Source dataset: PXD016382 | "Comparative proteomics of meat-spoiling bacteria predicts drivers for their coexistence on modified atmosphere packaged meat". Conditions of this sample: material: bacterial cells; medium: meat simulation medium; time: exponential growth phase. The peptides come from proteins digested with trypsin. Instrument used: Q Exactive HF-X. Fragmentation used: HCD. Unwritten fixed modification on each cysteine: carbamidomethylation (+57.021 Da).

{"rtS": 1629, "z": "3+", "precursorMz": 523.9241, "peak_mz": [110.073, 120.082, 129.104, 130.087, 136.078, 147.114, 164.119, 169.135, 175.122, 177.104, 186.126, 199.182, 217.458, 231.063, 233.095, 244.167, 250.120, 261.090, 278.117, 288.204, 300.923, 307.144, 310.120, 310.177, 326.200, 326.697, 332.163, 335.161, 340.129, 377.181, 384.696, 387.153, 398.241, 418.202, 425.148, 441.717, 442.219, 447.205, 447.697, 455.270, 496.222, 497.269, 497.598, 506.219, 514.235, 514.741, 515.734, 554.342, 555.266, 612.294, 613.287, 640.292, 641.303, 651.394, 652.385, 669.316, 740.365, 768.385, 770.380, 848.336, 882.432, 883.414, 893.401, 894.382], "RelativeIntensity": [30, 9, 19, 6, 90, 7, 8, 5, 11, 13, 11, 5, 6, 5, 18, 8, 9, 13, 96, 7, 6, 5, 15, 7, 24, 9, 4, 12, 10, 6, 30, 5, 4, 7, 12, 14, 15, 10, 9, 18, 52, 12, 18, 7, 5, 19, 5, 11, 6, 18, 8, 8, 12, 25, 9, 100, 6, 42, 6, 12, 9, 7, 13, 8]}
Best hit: DDSKASEDAPVGPGPK - 90%
Formula: C65H104N18O27
Calculated monoisotopic mass: 1568.7318 Da
Share of listed intensity explained: 14%
Bonds covered: 8 of 15
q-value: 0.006
Peak annotations: {"147.11": "y1", "244.17": "y2", "398.24": "y4", "455.27": "y5", "554.34": "y6", "651.39": "y7", "326.20": "y7^2", "231.06": "b2", "848.34": "b8", "129.10": "y1-H2O", "130.09": "y1-NH3"}